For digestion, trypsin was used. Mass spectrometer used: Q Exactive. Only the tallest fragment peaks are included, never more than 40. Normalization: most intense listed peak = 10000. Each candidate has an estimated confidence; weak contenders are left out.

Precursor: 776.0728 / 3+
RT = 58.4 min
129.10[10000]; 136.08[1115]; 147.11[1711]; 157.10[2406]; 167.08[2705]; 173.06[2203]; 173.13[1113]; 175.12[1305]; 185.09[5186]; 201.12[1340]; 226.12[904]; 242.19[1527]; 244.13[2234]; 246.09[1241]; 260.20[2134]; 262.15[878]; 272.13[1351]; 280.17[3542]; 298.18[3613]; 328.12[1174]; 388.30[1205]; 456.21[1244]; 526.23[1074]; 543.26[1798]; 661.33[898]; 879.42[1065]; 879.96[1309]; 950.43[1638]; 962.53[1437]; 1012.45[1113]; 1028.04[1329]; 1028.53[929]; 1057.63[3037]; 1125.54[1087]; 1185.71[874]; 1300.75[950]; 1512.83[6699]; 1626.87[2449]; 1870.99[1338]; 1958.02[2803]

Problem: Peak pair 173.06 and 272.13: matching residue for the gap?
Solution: The step is 99.07; valine (V) has residue mass 99.07 and matches it.

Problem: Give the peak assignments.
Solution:
129.10 → y1-H2O
1512.83 → y14
298.18 → PSI internal
280.17 → PSI-H2O internal
1057.63 → y10
1958.02 → y18
1626.87 → y15
244.13 → a3
173.06 → b2
260.20 → y2
543.26 → PSIMN internal
147.11 → y1
242.19 → y2-H2O
272.13 → b3
1870.99 → y17
1028.04 → y19++
456.21 → b5
388.30 → y3
328.12 → PDD internal
1300.75 → y12
1185.71 → y11

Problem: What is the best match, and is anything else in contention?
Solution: DGVPSIMNPDDKGGLEEALKLK (0.99)